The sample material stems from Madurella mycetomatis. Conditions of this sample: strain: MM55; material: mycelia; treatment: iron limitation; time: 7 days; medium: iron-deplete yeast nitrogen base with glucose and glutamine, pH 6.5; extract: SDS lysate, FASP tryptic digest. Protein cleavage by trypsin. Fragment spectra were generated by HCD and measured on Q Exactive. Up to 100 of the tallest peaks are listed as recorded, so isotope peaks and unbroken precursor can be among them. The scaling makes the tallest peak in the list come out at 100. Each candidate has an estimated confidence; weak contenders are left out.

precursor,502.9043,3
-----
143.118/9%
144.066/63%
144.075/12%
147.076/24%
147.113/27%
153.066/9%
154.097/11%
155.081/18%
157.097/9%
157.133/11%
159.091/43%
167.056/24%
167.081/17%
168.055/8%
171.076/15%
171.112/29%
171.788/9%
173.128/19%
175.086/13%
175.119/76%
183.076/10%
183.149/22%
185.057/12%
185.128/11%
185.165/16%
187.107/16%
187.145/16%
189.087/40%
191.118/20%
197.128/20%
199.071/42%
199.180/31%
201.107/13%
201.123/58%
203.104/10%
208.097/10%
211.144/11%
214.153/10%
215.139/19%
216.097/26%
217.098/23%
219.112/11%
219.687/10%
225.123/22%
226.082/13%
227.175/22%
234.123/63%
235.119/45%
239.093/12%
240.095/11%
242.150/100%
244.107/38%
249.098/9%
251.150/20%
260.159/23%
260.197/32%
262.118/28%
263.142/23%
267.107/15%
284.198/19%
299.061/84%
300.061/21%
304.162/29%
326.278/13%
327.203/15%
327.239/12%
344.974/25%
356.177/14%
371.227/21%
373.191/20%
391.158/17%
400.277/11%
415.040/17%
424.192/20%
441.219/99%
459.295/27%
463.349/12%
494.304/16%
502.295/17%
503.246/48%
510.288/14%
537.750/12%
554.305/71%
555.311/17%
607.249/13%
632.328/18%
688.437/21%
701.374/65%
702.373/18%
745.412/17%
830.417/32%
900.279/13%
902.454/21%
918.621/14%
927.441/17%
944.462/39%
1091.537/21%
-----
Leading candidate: DTQAFNEFIHER (firm)
Elemental formula: C66H95N19O22 | Theoretical neutral mass: 1505.6899 Da | Cleavages seen: 8 of 11 | Neutral mass: 1505.691 Da | Residues whose order the peaks leave open: D1-A4
Peaks accounted for: y_1 (175.119), y_2 (304.162), y_3 (441.219), y_4 (554.305), y_5 (701.374), y_6 (830.417), y_7 (944.462), y_8 (1091.537), y_3-NH3 (424.192), y_7-NH3 (927.441), y_8-NH3^2 (537.750), b_2-H2O (199.071), a_2 (189.087), int FNE (391.158), y_4 13C (555.311), y_5 13C (702.373)